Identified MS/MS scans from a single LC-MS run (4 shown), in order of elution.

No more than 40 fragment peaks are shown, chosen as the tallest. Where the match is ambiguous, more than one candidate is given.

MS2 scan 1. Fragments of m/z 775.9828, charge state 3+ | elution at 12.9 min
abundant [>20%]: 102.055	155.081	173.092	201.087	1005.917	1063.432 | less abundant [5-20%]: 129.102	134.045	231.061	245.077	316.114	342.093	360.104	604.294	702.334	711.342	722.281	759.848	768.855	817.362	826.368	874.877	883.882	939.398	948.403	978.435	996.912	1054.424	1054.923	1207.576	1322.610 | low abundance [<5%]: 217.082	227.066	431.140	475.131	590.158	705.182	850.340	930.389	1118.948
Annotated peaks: 134.045 (y1 +D); 722.281 (y6); 850.340 (y7 +Q); 978.435 (y8 +K); 1207.576 (y10 +TK); 604.294 (y10^2+); 1322.610 (y11 +D); 711.342 (y12^2+ +V); 768.855 (y13^2+ +D); 826.368 (y14^2+ +D); 883.882 (y15^2+ +D); 948.403 (y16^2+ +E); 1005.917 (y17^2+ +D); 1063.432 (y18^2+ +D); 201.087 (b2 +AE); 316.114 (b3 +D); 431.140 (b4 +D); 231.061 (y2-18); 360.104 (y3-18); 475.131 (y4-18); 702.334 (y12-18^2+); 759.848 (y13-18^2+); 817.362 (y14-18^2+); 874.877 (y15-18^2+); 939.398 (y16-18^2+); 996.912 (y17-18^2+); 1054.424 (y18-18^2+); 1054.923 (y18-17^2+); 1118.948 (y19-18^2+); 173.092 (a2); 217.082 (int(DT)); 227.066 (int(ED-18)); 245.077 (int(ED)); 102.055 (E immonium)
Candidate: AEDDEDDDVDTKKQKTDEDD
How sure: 99%
Other contenders: n/a

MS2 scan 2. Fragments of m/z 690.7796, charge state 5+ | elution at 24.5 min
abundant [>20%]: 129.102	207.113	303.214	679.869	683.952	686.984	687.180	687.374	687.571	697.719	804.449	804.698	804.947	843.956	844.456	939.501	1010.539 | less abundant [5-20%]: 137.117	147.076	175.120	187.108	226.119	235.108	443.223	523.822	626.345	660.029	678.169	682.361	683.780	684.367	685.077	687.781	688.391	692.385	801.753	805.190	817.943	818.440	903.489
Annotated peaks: 175.120 (y1 +R); 303.214 (y2 +K); 903.489 (y7); 679.869 (y11^2+); 843.956 (y14^2+ +NTL); 801.753 (y20^3+); 844.456 (y21^3+ +K); 235.108 (b2 +SF); 523.822 (b9^2+); 817.943 (b14^2+); 626.345 (b16^3+ +KN); 660.029 (b17^3+ +T); 697.719 (b18^3+ +L); 207.113 (a2); 686.984 (parent-18^5+); 687.180 (parent-17^5+); 687.374 (parent-17^5+ isotope); 687.571 (parent-17^5+ 2nd isotope); 818.440 (b14^2+ isotope)
Candidate: SFDKAKLKKTETQEKNTLPTKETIEQEKR at M+1
How sure: 90%
Other contenders: n/a

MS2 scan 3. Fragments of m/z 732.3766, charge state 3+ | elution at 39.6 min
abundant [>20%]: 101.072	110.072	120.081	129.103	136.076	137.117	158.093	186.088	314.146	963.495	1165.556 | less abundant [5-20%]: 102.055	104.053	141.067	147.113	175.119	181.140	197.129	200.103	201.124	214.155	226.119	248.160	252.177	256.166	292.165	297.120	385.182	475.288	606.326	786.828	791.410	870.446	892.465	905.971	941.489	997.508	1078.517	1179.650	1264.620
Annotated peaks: 147.113 (y1 +K); 248.160 (y2 +T); 475.288 (y4 +NL); 606.326 (y5 +M); 791.410 (y7 +GQ); 892.465 (y8 +T); 963.495 (y9 +A); 1078.517 (y10 +D); 1165.556 (y11 +S); 1264.620 (y12 +V); 870.446 (y16^2+); 905.971 (y17^2+ +A); 941.489 (y18^2+ +A); 186.088 (b2 +NA); 314.146 (b3 +Q); 385.182 (b4 +A); 129.103 (y1-18); 297.120 (b3-17); 158.093 (a2); 200.103 (int(AQ)); 256.166 (int(AAL)); 292.165 (int(YK)); 101.072 (Q immonium); 104.053 (M immonium); 136.076 (Y immonium)
Candidate: NAQAAALYKVSDATGQMNLTK
How sure: 99%
Other contenders: n/a

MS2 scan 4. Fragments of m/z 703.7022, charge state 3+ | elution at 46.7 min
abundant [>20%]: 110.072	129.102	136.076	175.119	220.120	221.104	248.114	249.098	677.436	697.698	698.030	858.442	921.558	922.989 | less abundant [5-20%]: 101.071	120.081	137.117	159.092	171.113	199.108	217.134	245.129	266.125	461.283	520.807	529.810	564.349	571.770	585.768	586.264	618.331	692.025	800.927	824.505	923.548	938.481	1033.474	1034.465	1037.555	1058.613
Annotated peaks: 175.119 (y1 +R); 564.349 (y4 +YII); 677.436 (y5 +I); 824.505 (y6 +F); 921.558 (y7 +P); 461.283 (y7^2+); 1058.613 (y8 +H); 529.810 (y8^2+); 800.927 (y13^2+); 858.442 (y14^2+ +D); 266.125 (b2 +QH); 248.114 (b2-18); 249.098 (b2-17); 1033.474 (b9-18); 585.768 (b10-18^2+); 586.264 (b10-17^2+); 101.071 (a1); 697.698 (parent-18^3+); 698.030 (parent-17^3+); 217.134 (int(PF-28)); 245.129 (int(PF)); 110.072 (H immonium); 120.081 (F immonium); 136.076 (Y immonium)
Candidate: QHKDELNADHPFIYIIR
How sure: 99%
Other contenders: n/a

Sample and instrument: organism=Homo sapiens. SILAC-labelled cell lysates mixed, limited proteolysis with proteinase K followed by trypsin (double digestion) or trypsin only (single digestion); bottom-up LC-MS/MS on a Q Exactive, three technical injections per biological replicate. Conditions of this sample: material: cell lysate; method: SILAC, Q Exactive; silac pair: MCF-10A vs MCF-7. Fragmentation: HCD.